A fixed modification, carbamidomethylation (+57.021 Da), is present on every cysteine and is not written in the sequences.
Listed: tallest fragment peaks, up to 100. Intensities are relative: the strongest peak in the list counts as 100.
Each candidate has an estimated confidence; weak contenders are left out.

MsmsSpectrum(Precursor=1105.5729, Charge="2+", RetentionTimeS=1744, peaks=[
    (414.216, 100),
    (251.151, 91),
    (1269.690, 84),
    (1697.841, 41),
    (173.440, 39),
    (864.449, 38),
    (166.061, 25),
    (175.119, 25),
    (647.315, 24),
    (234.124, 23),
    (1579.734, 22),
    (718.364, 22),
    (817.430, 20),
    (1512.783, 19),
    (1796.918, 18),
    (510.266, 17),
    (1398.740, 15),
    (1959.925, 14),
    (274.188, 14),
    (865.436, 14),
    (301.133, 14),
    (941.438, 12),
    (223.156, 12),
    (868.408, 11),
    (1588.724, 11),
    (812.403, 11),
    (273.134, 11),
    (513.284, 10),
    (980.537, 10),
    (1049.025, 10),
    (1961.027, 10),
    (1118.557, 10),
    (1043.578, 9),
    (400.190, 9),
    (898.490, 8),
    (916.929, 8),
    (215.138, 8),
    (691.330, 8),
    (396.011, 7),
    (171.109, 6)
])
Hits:
- IHYVGQNEPELLVAHAYTR [0.99]
Molecular formula: C100H152N28O29; Monoisotopic mass: 2209.1280 Da; Precursor error: +1.5 ppm; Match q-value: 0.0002; Protein: Heme oxygenase 2 (Hmox2, O70252); Measured neutral mass: 2209.131 Da; Order taken from the database: G5-Q6, P9-L12, A16-T18
Annotation: y1 (175.12); a2 (223.16); b2 (251.15); b3 (414.22); y4 (510.27); b4 (513.28); y5 (647.32); y6 (718.36); b7 (812.40); y7 (817.43); b8 (941.44); y18++ (1049.03); y11 (1269.69); y12 (1398.74); y13 (1512.78); y15 (1697.84); y16 (1796.92)

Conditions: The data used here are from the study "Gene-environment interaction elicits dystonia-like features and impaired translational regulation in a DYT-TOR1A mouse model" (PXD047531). The analysed material came from Mus musculus. The study tests whether a peripheral nerve crush injury triggers dystonia-like movement in mice carrying the DYT-TOR1A knock-in mutation, compared with wild-type mice. Cortex, striatum and cerebellum from injured and naive animals were profiled by proteomics as part of a multi-omic analysis. Sample conditions: material: cerebral cortex; treatment: naive (no nerve injury); fraction: 5. The proteins underwent trypsin digestion. Data were collected with HCD fragmentation on Orbitrap Fusion.